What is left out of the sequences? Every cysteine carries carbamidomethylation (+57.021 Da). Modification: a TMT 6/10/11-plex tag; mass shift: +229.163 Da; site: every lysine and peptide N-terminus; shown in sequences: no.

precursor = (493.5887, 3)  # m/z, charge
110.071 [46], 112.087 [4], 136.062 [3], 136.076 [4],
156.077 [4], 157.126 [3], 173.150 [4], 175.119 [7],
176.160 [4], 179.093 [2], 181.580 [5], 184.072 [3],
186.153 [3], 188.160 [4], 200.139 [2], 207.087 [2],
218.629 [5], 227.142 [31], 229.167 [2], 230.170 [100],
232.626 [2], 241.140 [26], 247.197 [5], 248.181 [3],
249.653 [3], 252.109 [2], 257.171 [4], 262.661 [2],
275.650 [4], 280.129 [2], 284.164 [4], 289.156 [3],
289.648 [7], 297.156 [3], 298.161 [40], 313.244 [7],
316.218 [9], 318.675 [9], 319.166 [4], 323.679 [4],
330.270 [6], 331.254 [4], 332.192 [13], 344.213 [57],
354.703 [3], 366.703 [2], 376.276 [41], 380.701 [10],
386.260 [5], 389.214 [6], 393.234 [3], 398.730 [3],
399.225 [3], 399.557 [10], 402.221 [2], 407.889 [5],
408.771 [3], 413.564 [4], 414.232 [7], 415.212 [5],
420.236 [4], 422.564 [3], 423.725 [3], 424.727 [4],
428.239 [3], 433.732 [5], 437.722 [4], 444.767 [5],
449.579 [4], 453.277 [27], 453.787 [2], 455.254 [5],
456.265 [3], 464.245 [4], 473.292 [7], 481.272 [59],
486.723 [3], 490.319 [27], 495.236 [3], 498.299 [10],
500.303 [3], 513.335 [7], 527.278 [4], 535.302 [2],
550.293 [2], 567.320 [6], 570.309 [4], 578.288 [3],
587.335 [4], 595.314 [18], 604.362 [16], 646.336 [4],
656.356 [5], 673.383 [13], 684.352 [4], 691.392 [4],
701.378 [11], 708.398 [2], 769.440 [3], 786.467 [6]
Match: NHNLS[+79.9663]NNK
Estimated confidence: 99%
Modifications: phosphorylation on S5
Formula: C53[13C]8H102N17[15N]2O21P
Mass error: -0.1 ppm
Matched intensity: 61%
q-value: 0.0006
Order not fixed by the main ion series: none
Peak assignments: 110.071 (Imm-H), 230.170 (tag ion), 232.626 (b(2)-17^2+), 241.140 (b(2)^2+), 252.109 (int(HN)), 289.156 (b(3)-18^2+), 289.648 (b(3)-17^2+), 298.161 (b(3)^2+), 316.218 (a(1)), 344.213 (b(1)), 354.703 (b(4)^2+), 376.276 (y(1)), 389.214 (b(5)-98^2+), 453.277 (a(2)), 464.245 (b(2)-17), 473.292 (y(2)-17), 481.272 (b(2)), 490.319 (y(2)), 567.320 (a(3)), 578.288 (b(3)-17), 587.335 (y(3)-17), 595.314 (b(3)), 604.362 (y(3)), 673.383 (y(4)-98), 708.398 (b(4)), 786.467 (y(5)-98)

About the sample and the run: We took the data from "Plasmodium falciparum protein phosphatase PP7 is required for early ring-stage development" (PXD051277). Derived from Plasmodium falciparum 3D7. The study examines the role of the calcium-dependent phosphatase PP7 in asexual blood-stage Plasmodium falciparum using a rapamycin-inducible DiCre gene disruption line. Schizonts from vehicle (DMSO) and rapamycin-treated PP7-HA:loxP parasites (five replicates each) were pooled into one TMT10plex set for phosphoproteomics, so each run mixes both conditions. Sample conditions: strain: 3D7 DiCre PP7-HA:loxP; material: schizonts (saponin-lysed parasite pellet); medium: RPMI 1640 with Albumax II in human erythrocytes; extract: SMOAC phosphopeptide enrichment, basic reversed-phase fractionation; tmt channels: vehicle (DMSO) vs rapamycin-induced PP7 disruption, 5 each; fraction: fraction 4. Proteolytic enzyme: trypsin. Tandem mass spectra were obtained on Orbitrap Eclipse by means of HCD fragmentation.